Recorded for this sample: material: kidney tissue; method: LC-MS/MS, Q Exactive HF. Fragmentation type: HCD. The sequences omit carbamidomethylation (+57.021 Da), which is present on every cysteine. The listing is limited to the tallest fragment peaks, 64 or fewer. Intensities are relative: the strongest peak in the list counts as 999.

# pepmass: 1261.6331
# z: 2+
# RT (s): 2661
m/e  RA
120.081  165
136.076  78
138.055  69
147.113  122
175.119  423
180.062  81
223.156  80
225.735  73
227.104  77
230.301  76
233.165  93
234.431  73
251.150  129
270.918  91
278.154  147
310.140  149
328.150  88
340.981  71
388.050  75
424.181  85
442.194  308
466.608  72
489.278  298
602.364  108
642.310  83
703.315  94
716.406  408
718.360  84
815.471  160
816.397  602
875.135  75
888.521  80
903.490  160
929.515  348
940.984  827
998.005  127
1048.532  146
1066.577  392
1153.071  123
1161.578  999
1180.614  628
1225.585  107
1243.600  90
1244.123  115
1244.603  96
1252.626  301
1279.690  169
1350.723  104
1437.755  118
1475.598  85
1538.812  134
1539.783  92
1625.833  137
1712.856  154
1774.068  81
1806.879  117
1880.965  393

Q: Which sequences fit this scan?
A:
1) LSPETNPASSTSAVNHNVNLTNVR [high]

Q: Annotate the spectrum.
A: 175.119 y1, 227.104 int. PE, 310.140 int. PET-H2O, 328.150 int. PET, 442.194 int. PETN, 489.278 y4, 602.364 y5, 642.310 b6, 716.406 y6, 815.471 y7, 929.515 y8, 940.984 y18²⁺, 998.005 y19²⁺, 1048.532 y20²⁺, 1066.577 y9, 1153.071 y22-NH3²⁺, 1161.578 y22²⁺, 1180.614 y10, 1225.585 b13-H2O, 1252.626 p-H2O²⁺, 1279.690 y11, 1350.723 y12, 1437.755 y13, 1538.812 y14, 1625.833 y15, 1712.856 y16, 1806.879 b18, 1880.965 y18

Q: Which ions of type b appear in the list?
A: b6 and b18.

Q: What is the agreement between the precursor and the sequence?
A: Since the calculated m/z is 1261.6333, the error works out to -0.2 ppm.

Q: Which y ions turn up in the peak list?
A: y1, y4, y5, y6, y7, y8, y9, y10, y11, y12, y13, y14, y15, y16, y18, y19, y20 and y22.